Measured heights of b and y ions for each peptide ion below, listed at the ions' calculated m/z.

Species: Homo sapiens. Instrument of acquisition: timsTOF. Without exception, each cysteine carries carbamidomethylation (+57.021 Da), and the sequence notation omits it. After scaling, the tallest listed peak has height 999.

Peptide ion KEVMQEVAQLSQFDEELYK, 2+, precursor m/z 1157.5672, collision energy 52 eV
[258.1448]=787 b2
[357.2133]=300 b3
[423.2602]=961 y3
[488.2537]=999 b4
[681.3454]=125 y5
[745.3549]=612 b6
[844.4233]=150 b7
[915.4604]=624 b8
[1071.4993]=125 y8
[1158.5314]=637 y9
[1243.6351]=250 b11

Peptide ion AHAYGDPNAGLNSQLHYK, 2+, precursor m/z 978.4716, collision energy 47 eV
[447.2350]=921 y3
[500.2252]=375 b5
[560.3191]=390 y4
[615.2521]=999 b6
[889.4526]=281 y7
[1130.5953]=687 y10
[1341.6909]=546 y12
[1509.7081]=500 b15

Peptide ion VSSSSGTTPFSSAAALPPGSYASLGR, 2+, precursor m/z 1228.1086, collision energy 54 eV
[432.2565]=999 y4
[707.3206]=685 b8
[907.4632]=330 y9
[1004.5160]=223 y10
[1117.6000]=355 y11
[1259.6743]=586 y13
[1451.7013]=371 b16

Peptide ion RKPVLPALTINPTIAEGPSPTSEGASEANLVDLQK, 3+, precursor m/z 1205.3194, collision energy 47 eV
[285.2033]=392 b2
[481.3245]=480 b4
[503.2824]=559 y4
[594.4086]=344 b5
[602.3508]=616 y5
[602.3823]=519 b11++
[650.9086]=616 b12++
[701.4324]=551 b13++
[715.4349]=679 y6
[757.9745]=224 b14++
[793.4930]=999 b15++
[829.4778]=743 y7
[858.0143]=192 b16++
[886.5251]=312 b17++
[900.5149]=120 y8
[921.9576]=559 y18++
[950.4683]=512 y19++
[976.6302]=623 b9
[978.5675]=320 b19++
[1014.9896]=440 y20++
[1029.5575]=456 y9
[1050.5082]=216 y21++
[1206.1005]=320 y24++
[1556.3379]=272 b31++

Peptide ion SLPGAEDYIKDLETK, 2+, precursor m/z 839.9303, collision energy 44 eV
[248.1605]=536 y2
[426.2347]=599 b5
[490.2871]=641 y4
[555.2773]=547 b6
[605.3141]=799 y5
[733.4091]=463 y6
[846.4931]=284 y7
[946.4517]=358 b9
[1009.5565]=358 y8
[1074.5466]=95 b10
[1253.6260]=999 y10
[1381.6846]=442 y12
[1478.7373]=547 y13

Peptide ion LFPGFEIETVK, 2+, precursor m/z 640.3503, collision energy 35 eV
[261.1598]=183 b2
[347.2289]=141 y3
[415.2340]=156 b4
[476.2715]=326 y4
[589.3555]=213 y5
[691.3450]=163 b6
[718.3981]=215 y6
[865.4666]=250 y7
[922.4880]=999 y8
[1019.5408]=579 y9
[1166.6093]=178 y10